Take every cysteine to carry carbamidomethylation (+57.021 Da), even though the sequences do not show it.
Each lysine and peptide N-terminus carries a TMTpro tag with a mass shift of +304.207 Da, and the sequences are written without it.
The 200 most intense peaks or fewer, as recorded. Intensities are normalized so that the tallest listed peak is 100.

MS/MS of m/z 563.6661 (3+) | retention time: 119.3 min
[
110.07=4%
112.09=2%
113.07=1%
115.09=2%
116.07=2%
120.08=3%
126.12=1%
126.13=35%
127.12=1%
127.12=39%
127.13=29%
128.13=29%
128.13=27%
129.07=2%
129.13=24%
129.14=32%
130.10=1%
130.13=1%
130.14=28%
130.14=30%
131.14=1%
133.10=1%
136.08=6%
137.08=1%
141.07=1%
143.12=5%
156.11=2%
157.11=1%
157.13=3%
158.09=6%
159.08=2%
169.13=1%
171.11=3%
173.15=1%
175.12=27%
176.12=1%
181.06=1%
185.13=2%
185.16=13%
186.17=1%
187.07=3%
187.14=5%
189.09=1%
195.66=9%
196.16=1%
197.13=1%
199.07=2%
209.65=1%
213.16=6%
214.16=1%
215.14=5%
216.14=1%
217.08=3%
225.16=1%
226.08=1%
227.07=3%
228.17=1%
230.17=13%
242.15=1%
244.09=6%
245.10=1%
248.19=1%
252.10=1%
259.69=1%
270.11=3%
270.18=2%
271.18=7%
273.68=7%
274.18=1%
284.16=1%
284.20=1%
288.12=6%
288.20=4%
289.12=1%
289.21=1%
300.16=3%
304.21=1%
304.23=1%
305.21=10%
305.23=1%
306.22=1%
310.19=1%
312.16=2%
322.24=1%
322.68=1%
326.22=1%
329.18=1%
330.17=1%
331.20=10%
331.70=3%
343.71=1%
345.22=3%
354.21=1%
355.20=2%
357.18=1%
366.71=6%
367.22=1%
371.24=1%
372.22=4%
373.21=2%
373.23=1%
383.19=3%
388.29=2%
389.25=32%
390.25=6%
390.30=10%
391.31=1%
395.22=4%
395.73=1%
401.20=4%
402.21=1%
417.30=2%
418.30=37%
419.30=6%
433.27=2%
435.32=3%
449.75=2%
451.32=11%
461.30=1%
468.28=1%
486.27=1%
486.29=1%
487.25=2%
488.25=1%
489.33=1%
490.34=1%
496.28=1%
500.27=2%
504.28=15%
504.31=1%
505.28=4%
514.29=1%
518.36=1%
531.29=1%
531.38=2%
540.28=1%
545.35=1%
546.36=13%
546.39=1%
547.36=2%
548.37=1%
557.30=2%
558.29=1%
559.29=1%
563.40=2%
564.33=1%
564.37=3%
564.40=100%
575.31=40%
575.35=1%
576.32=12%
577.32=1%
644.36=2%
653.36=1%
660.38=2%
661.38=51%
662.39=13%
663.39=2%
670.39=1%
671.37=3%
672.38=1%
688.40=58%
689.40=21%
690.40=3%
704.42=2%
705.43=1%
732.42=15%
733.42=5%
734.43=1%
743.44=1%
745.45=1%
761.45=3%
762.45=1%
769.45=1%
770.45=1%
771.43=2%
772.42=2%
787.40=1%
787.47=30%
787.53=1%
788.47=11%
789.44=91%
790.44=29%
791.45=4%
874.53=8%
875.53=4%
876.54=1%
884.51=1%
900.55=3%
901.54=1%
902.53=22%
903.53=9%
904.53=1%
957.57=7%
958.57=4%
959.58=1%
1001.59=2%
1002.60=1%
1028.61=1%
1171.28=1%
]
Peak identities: y1+ +R (175.12), y2+ +L (288.20), y3+ +T (389.25), y4+ +D (504.28), y5+ +A (575.31), y6+ +L (688.40), y7+ +V (787.47), y8+ +L (900.55), y9+ +G (957.57), y10+ +A (1028.61), b1+ +I (418.30), b2+ +Q (546.36), b3+ +D (661.38), b4+ +A (732.42), b5+ +G (789.44), b6+ +L (902.53), b7+ +V (1001.59), y1-H2O+ (157.11), y1-NH3+ (158.09), y2-NH3+ (271.18), y3-H2O+ (371.24), y3-NH3+ (372.22), y4-H2O+ (486.27), y4-NH3+ (487.25), y5-H2O+ (557.30), y5-NH3+ (558.29), y6-H2O+ (670.39), y6-NH3+ (671.37), y7-H2O+ (769.45), y7-NH3+ (770.45), b3-NH3+ (644.36), b5-H2O+ (771.43), b5-NH3+ (772.42), b6-H2O+ (884.51), a1+ (390.30), a2+ (518.36), a4+ (704.42), a5+ (761.45), a6+ (874.53), internal AG (129.07), internal GL-CO (143.12), internal LA-CO (157.13), internal DA-CO (159.08), internal GL (171.11), internal LA (185.13), internal LV-CO (185.16), internal DA (187.07), internal TL-CO (187.14), internal DT-CO (189.09), internal TL-H2O (197.13), internal DT-H2O (199.07), internal LV (213.16), internal TL (215.14), internal DT (217.08), internal AGL (242.15), internal QD (244.09), internal ADT-H2O (270.11), internal GLV (270.18), internal VLA (284.20), internal ADT (288.12), internal LAD (300.16), internal DTL-H2O (312.16), internal DTL (330.17), internal DAGL (357.18), internal LADT (401.20), Imm-R-NH3 (112.09), cleaved tag (305.21), reporter ion (126.12), reporter ion (126.13), reporter ion (127.12), reporter ion (127.12), reporter ion (127.13), reporter ion (128.13), reporter ion (128.13), reporter ion (129.13), reporter ion (129.14), reporter ion (130.13), reporter ion (130.14), reporter ion (130.14), reporter ion (131.14), y1+ M+1 (176.12), internal LV-CO M+1 (186.17), internal LV M+1 (214.16), internal TL M+1 (216.14), internal QD M+1 (245.10), internal ADT M+1 (289.12), y2+ M+1 (289.21), cleaved tag M+1 (306.22), y3-NH3+ M+1 (373.23), y3+ M+1 (390.25), a1+ M+1 (391.31), internal LADT M+1 (402.21), b1+ M+1 (419.30), y4-NH3+ M+1 (488.25), y4+ M+1 (505.28), b2+ M+1 (547.36), y5-NH3+ M+1 (559.29), y5+ M+1 (576.32), y5+ M+2 (577.32), b3+ M+1 (662.39), b3+ M+2 (663.39), y6-NH3+ M+1 (672.38), y6+ M+1 (689.40), y6+ M+2 (690.40), a4+ M+1 (705.43), b4+ M+1 (733.42), b4+ M+2 (734.43), a5+ M+1 (762.45), y7+ M+1 (788.47), b5+ M+1 (790.44), b5+ M+2 (791.45), a6+ M+1 (875.53), a6+ M+2 (876.54), b6+ M+1 (903.53), b6+ M+2 (904.53), y9+ M+1 (958.57), y9+ M+2 (959.58), b7+ M+1 (1002.60)
Assignment: IQDAGLVLADTLR
Confidence in the match: near certain
PTMs: only the fixed ones
Share of listed intensity explained: 80%
Source protein: Hydroxyacid-oxoacid transhydrogenase, mitochondrial (ADHFE1, Q8IWW8)
Protein positions: 396-408
Protein's organism: Homo sapiens

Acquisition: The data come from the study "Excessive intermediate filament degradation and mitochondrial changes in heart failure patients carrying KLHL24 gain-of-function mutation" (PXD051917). The sample under study is from Homo sapiens. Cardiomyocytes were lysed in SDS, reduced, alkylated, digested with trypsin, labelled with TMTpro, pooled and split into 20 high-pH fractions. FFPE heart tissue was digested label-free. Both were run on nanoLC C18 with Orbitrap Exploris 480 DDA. The digesting enzyme was trypsin. Mass spectrometer Orbitrap Exploris 480, fragmentation HCD.